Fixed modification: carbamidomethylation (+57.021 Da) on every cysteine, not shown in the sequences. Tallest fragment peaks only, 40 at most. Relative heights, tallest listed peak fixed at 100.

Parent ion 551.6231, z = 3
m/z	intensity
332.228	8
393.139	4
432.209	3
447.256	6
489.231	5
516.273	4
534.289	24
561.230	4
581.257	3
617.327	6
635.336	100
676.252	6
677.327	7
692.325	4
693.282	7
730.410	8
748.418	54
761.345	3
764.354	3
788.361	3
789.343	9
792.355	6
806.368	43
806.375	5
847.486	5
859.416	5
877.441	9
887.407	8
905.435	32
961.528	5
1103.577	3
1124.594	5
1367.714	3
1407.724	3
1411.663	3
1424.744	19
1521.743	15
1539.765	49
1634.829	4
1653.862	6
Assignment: IDGKDYNVLTSDKGK
Match confidence: 0.99
Modifications: none | Formula: C71H117N19O26 | Intensity explained: 84% | Bond coverage: 11 of 14 | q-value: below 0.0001
Assigned peaks:
- 635.34: y(6)
- 748.42: y(7)
- 1539.77: y(14)
- 806.37: b(7)
- 905.44: b(8)
- 534.29: y(5)
- 1424.74: y(13)
- 1521.74: y(14)-H2O
- 877.44: a(8)
- 789.34: b(7)-NH3
- 730.41: y(7)-H2O
- 332.23: y(3)
- 617.33: y(6)-H2O
- 447.26: y(4)
- 961.53: y(9)
- 847.49: y(8)
- 1124.59: y(10)
- 692.33: b(6)
- 516.27: y(5)-H2O
- 393.14: DYN internal
- 432.21: TSDK internal
- 788.36: b(7)-H2O
- 1367.71: y(12)

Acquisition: Sample species: Chryseobacterium nematophagum. Sample details: material: culture supernatant (secreted proteins); genotype: wild type; time: overnight culture; extract: TCA precipitation. The digestion used trypsin. Mass spectrometer: timsTOF HT.